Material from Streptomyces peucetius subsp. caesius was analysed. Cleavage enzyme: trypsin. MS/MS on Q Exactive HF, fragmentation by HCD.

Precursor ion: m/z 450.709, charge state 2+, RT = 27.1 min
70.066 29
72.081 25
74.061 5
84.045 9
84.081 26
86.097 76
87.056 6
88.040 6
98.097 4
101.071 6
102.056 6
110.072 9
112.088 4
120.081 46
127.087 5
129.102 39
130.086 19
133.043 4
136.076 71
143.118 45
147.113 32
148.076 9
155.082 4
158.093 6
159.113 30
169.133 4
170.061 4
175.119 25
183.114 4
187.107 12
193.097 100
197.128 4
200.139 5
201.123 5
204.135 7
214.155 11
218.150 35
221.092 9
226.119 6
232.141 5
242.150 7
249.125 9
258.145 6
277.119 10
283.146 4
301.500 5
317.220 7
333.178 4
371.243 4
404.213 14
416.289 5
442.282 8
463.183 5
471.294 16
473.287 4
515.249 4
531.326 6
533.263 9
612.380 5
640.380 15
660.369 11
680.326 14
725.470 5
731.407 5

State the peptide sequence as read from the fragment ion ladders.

For the precursor at m/z 450.709 in charge state 2+, the neutral mass is 899.403 Da.

For the y series, read from the C-terminus and start from water plus a proton (19.018):
y1 147.113: +128.095 = K
y2 218.150: +71.037 = A
y3 333.178: +115.028 = D
y4 404.213: +71.035 = A
y5 533.263: +129.050 = E
y6 680.326: +147.063 = F
Whole peptide (MH+) minus the last y ion: 220.08 = a gap (could be G + Y, in either order)

From these steps alone: {220.08}FEADAK.

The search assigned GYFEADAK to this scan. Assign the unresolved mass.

220.08 Da is GY, whose residues add up to 220.085.
The whole peptide comes to 899.402 Da, against 899.403 measured.

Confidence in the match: 0.99
Annotation:
84.045	Imm-E-H2O
84.081	Imm-K-NH3
88.040	Imm-D
102.056	Imm-E
120.081	Imm-F
129.102	y1-H2O
130.086	y1-NH3
136.076	Imm-Y
147.113	y1
193.097	a2
200.139	y2-H2O
201.123	y2-NH3
218.150	y2
221.092	b2
333.178	y3
404.213	y4
463.183	internal FEAD
515.249	y5-H2O
533.263	y5
680.326	y6